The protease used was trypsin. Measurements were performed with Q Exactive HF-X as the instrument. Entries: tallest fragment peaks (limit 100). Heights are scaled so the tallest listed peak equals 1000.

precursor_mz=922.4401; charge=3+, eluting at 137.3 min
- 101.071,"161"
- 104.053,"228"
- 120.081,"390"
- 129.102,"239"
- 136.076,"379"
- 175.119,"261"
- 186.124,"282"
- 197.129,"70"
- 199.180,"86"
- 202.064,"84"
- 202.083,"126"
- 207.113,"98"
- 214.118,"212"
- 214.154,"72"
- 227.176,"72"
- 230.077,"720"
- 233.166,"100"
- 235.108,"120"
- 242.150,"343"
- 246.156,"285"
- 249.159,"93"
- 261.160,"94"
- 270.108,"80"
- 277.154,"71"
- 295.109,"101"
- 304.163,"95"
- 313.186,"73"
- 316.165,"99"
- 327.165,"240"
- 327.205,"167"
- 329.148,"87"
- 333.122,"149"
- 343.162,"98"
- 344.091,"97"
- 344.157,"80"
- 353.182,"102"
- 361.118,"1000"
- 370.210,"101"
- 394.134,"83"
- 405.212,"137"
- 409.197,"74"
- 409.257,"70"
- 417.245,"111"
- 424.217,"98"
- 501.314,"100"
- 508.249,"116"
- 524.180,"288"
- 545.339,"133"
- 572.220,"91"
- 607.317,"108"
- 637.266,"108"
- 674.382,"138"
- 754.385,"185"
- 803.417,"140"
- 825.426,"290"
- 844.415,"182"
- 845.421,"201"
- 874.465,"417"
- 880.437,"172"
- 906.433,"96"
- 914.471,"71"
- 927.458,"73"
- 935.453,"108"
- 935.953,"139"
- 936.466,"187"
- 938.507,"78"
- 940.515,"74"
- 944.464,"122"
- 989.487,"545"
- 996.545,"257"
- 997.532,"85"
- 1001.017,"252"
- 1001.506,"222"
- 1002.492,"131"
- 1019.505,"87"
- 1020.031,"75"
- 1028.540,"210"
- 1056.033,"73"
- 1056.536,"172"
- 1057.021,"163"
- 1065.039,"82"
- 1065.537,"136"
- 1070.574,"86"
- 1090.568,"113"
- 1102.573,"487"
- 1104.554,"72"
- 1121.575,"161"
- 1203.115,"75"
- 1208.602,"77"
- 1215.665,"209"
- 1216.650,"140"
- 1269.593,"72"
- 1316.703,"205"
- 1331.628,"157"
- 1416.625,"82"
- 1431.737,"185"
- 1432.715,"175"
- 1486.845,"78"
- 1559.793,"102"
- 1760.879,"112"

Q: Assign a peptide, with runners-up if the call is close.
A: NDMYLQLQAEQDTLIDAEEKIER
P(correct): 90%

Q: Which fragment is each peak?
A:
mz,ion
101.07,immonium Q
104.05,immonium M
136.08,immonium Y
175.12,y1
199.18,int LI-CO
202.08,a2
214.15,int LQ-CO
227.18,int LI
230.08,b2
242.15,int LQ
249.16,int YL-CO
277.15,int YL
295.11,int MY
304.16,y2
313.19,int LQA
329.15,int QAE
333.12,a3
344.09,b3-NH3
361.12,b3
370.21,int QLQ
405.21,int YLQ
417.25,y3
524.18,b4
545.34,y4
637.27,b5
674.38,y5
803.42,y6
874.47,y7
880.44,y15++
935.45,y16-H2O++
935.95,y16-NH3++
944.46,y16++
989.49,y8
1001.02,y17++
1056.03,y18-H2O++
1056.54,y18-NH3++
1065.04,y18++
1065.54,y18++ iso1
1102.57,y9
1121.58,y19++
1203.12,y20++
1215.67,y10
1316.70,y11
1431.74,y12
1559.79,y13

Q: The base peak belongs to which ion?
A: The peak at m/z 361.118 comes from b3, that is, the first 3 residues (NDM), charge 1+.